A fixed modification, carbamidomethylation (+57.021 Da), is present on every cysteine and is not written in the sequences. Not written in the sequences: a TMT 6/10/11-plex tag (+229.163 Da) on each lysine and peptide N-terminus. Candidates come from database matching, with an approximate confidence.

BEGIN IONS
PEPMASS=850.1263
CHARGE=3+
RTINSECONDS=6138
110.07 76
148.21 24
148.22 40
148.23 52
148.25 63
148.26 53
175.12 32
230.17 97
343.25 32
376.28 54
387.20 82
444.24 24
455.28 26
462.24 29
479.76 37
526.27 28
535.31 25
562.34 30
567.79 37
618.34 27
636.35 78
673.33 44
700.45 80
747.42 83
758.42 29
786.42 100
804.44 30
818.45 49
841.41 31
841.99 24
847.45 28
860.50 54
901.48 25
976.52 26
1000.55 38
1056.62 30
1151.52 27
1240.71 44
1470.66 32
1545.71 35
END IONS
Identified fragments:
* 376.28 = y(1) +K
* 562.34 = y(3) +GE
* 747.42 = y(5) +GQ
* 860.50 = y(6) +L
* 1056.62 = y(8) +PV
* 1240.71 = y(10) +PS
* 535.31 = b(3) +SAF
* 636.35 = b(4) +T
* 804.44 = b(6) +PA
* 976.52 = b(8) +TA
* 618.34 = b(4)-H2O
* 230.17 = intact tag
First choice: SAFTPATATGSSPSPVLGQGEK 90%
Modified residues: only the fixed ones; Chemical formula: C106[13C]8H184N26[15N]2O37; Cleavages seen: 10 of 21; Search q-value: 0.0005; Source protein: Intersectin 1 (ITSN1, A0ABI7YSG7); Protein's organism: Felis catus; Neutral mass: 2547.357 Da; Order not shown by the fragments: S1-F3, P5-A6, T7-A8, T9-S12, P13-S14, P15-V16, G18-Q19, G20-E21

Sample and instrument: Sample source (organism): Felis catus. The sample: material: kidney cortex. The digest was prepared with trypsin. Spectrometer: Orbitrap Fusion Lumos.